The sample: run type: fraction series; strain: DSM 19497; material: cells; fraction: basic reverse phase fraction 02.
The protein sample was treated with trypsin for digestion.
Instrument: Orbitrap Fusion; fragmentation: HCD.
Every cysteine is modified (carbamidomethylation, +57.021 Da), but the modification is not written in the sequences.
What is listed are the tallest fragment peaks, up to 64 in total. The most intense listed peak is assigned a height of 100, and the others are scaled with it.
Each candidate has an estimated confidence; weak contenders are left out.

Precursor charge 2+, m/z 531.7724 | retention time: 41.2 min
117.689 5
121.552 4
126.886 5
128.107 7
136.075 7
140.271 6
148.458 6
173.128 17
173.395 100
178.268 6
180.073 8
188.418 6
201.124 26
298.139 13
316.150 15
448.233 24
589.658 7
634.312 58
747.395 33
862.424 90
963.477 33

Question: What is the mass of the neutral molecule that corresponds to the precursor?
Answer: Result 1061.530 Da; calc: (m/z − 1.00728) × 2.

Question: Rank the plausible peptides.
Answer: VTDLWSWR
Est. probability: 0.99
Runners-up: none close

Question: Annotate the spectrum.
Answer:
862.42  y6
634.31  y4
963.48  y7
747.40  y5
201.12  b2
448.23  y3
173.13  a2
316.15  b3
298.14  b3-H2O

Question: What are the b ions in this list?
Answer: b2 and b3.

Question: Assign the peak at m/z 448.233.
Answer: mz=448.233; ion=y3; description=the last 3 residues (SWR), charge 1+

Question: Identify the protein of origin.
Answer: Putative FAD-linked oxidoreductase (FEAC_16240, A0A0D8FWB0), residues 304 to 311.

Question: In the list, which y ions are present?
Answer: y3, y4, y5, y6 and y7.